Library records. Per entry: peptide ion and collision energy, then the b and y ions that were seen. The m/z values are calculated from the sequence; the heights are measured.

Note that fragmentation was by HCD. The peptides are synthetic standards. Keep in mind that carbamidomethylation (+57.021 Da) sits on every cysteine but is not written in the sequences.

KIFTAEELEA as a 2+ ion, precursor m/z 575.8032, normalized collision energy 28
219.098   18 [y2] / 242.186   4 [b2] / 332.182   7 [y3] /
345.695   2 [b6++] / 389.255   9 [b3] / 410.216   12 [b7++] /
461.224   2 [y4] / 466.758   6 [b8++] / 531.279   4 [b9++] /
561.340   11 [b5] / 590.267   1 [y5] / 690.382   18 [b6] /
762.352   1 [y7] / 819.425   100 [b7] / 932.509   88 [b8] /
1061.551   15 [b9]

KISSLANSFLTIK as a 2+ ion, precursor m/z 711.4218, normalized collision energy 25
147.113   20 [y1] / 242.186   34 [b2] / 260.197   18 [y2] /
329.218   10 [b3] / 361.245   21 [y3] / 416.250   6 [b4] /
474.329   8 [y4] / 529.334   23 [b5] / 531.303   1 [b10++] /
581.827   8 [b11++] / 600.372   11 [b6] / 621.397   5 [y5] /
638.369   1 [b12++] / 647.374   6 [y12++] / 708.429   10 [y6] /
714.414   4 [b7] / 801.446   3 [b8] / 822.472   20 [y7] /
893.509   43 [y8] / 948.515   4 [b9] / 1006.593   12 [y9] /
1061.599   11 [b10] / 1093.625   16 [y10] / 1162.647   18 [b11] /
1180.657   100 [y11] / 1275.731   9 [b12] / 1293.741   29 [y12]

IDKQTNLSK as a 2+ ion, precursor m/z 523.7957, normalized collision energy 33
147.113   100 [y1] / 234.145   20 [y2] / 409.740   49 [y7++] /
467.254   49 [y8++] / 562.320   33 [y5] / 690.378   43 [y6] /
818.473   45 [y7] / 933.500   50 [y8]

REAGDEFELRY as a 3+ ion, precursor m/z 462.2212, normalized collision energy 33
182.081   28 [y1] / 286.151   4 [b2] / 338.182   15 [y2] /
357.188   9 [b3] / 364.192   5 [y5++] / 414.210   19 [b4] /
451.266   67 [y3] / 529.237   100 [b5] / 580.309   76 [y4] /
602.291   4 [b10++] / 658.279   74 [b6] / 727.377   32 [y5] /
805.348   8 [b7] / 934.390   4 [b8]

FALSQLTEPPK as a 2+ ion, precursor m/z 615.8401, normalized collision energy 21
147.113   2 [y1] / 219.113   67 [b2] / 244.166   6 [y2] /
332.197   26 [b3] / 341.218   100 [y3] / 406.729   3 [y7++] /
419.229   10 [b4] / 450.245   3 [y8++] / 470.261   12 [y4] /
506.787   52 [y9++] / 542.306   7 [y10++] / 547.287   8 [b5] /
571.309   24 [y5] / 660.372   10 [b6] / 684.393   22 [y6] /
761.419   6 [b7] / 812.451   21 [y7] / 890.462   34 [b8] /
899.483   68 [y8] / 987.515   2 [b9] / 1012.567   50 [y9] /
1083.604   6 [y10]

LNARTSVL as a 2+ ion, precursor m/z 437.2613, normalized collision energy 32
132.102   82 [y1] / 228.134   14 [b2] / 231.170   6 [y2] /
455.272   6 [b4] / 556.320   6 [b5] / 575.351   6 [y5] /
643.352   74 [b6] / 646.388   65 [y6] / 742.421   66 [b7] /
760.431   100 [y7]

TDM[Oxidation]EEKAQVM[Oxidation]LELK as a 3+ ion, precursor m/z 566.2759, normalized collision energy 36
147.113   76 [y1] / 217.082   61 [b2] / 260.197   100 [y2] /
325.183   3 [y5++] / 364.117   12 [b3] / 374.717   4 [y6++] /
389.239   25 [y3] / 475.200   3 [b8++] / 493.160   3 [b4] /
502.324   38 [y4] / 524.734   2 [b9++] / 538.313   21 [y9++] /
602.834   9 [y10++] / 622.202   4 [b5] / 649.359   43 [y5] /
667.355   18 [y11++] / 740.873   15 [y12++] / 748.427   34 [y6] /
798.386   7 [y13++] / 821.335   4 [b7] / 876.486   20 [y7] /
947.523   32 [y8] / 949.393   3 [b8]

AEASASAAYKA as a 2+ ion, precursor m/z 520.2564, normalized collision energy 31
201.087   100 [b2] / 218.150   21 [y2] / 272.124   17 [b3] /
359.156   6 [b4] / 381.213   17 [y3] / 452.250   14 [y4] /
523.287   11 [y5] / 610.320   26 [y6] / 681.357   26 [y7] /
768.389   48 [y8] / 839.426   90 [y9] / 950.458   3 [b10] /
968.468   4 [y10]

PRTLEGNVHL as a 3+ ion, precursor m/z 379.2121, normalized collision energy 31
132.102   9 [y1] / 178.108   20 [b3++] / 234.650   5 [b4++] /
254.161   62 [b2] / 269.161   100 [y2] / 299.171   10 [b5++] /
355.209   68 [b3] / 368.229   11 [y3] / 468.293   58 [b4] /
482.272   8 [y4] / 539.294   32 [y5] / 597.336   11 [b5] /
654.357   12 [b6] / 668.336   9 [y6] / 768.400   27 [b7]